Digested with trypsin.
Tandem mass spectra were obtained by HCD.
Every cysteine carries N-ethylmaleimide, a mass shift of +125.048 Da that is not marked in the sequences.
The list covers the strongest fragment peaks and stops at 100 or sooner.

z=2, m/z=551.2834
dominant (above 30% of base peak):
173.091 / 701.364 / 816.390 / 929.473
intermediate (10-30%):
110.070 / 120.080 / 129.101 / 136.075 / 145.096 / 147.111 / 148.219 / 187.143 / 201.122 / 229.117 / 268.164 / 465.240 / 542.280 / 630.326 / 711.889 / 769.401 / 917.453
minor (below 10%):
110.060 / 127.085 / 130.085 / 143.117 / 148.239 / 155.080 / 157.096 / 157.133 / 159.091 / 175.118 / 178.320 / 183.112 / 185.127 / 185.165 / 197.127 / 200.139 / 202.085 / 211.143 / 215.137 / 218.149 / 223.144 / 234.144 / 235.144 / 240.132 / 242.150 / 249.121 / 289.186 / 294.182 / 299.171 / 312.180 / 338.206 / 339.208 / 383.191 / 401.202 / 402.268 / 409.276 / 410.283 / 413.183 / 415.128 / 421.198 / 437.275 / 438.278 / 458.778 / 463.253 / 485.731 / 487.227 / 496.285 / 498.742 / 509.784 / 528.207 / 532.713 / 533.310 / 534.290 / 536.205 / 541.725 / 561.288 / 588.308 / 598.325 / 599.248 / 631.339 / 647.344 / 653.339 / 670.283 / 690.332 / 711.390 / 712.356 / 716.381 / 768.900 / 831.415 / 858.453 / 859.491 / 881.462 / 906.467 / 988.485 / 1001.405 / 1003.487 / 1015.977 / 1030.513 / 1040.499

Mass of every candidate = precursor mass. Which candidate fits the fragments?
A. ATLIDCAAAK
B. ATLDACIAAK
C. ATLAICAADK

B, peptide ATLDACIAAK. The number of matched b and y ions is 8 for A, 12 for B and 7 for C.

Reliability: confident
Fragment assignments: 816.390 y7 | 929.473 y8 | 701.364 y6 | 173.091 b2 | 145.096 a2 | 187.143 int. TL-CO | 268.164 b3-H2O | 542.280 parent-H2O++ | 147.111 y1 | 229.117 int. LD | 129.101 y1-H2O | 201.122 y2-NH3 | 630.326 y5 | 465.240 y8++ | 215.137 int. TL | 289.186 y3 | 157.133 int. IA-CO | 155.080 b2-H2O | 130.085 y1-NH3 | 402.268 y4 | 218.149 y2 | 185.127 int. IA | 1030.513 y9 | 415.128 int. DAC | 401.202 b4 | 197.127 int. TL-H2O | 528.207 int. LDAC | 413.183 int. ACI | 200.139 y2-H2O | 383.191 b4-H2O